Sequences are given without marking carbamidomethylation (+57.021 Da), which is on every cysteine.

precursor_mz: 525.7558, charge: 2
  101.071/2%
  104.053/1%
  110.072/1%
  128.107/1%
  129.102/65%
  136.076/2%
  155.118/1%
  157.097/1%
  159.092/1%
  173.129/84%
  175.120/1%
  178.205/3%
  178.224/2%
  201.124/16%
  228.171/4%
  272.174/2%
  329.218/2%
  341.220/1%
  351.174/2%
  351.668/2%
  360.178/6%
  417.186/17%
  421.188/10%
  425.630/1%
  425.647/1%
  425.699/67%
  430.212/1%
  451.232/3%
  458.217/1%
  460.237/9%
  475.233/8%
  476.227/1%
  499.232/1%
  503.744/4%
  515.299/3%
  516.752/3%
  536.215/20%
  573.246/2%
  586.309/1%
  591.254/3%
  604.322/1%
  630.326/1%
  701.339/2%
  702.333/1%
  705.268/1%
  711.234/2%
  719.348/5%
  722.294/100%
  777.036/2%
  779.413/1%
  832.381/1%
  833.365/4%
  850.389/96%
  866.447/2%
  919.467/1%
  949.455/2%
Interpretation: TVKWDRDM 99%
Molecular formula: C45H71N13O14S
Mass error: +0.6 ppm
Explained intensity: 77%
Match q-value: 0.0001
Source protein: Beta-2-microglobulin (B2M, Q6V7J5)
Protein positions: 112-119
Precursor neutral mass: 1049.497 Da
Ion assignments: 722.294 -> y5; 850.389 -> y6; 173.129 -> a2; 425.699 -> y6^2+; 536.215 -> y4; 417.186 -> y6-17^2+; 201.124 -> b2; 421.188 -> y3; 475.233 -> y7^2+; 833.365 -> y6-17; 228.171 -> internal VK; 516.752 -> parent-18^2+; 515.299 -> b4; 451.232 -> b7^2+; 949.455 -> y7; 573.246 -> internal WDRD; 329.218 -> b3; 586.309 -> internal KWDR; 705.268 -> y5-17; 104.053 -> immonium M; 832.381 -> y6-18; 159.092 -> immonium W; 630.326 -> b5; 458.217 -> internal WDR; 430.212 -> internal KWD

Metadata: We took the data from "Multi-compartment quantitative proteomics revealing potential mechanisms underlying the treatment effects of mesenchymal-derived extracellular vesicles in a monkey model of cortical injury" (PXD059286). The sample is from Macaca mulatta. Sample details: material: depleted plasma; health: cortical injury of primary motor cortex; time: 14 days after injury (before second infusion). The digesting enzyme was trypsin. The instrument in this experiment was Orbitrap Fusion Lumos; ions were fragmented by HCD.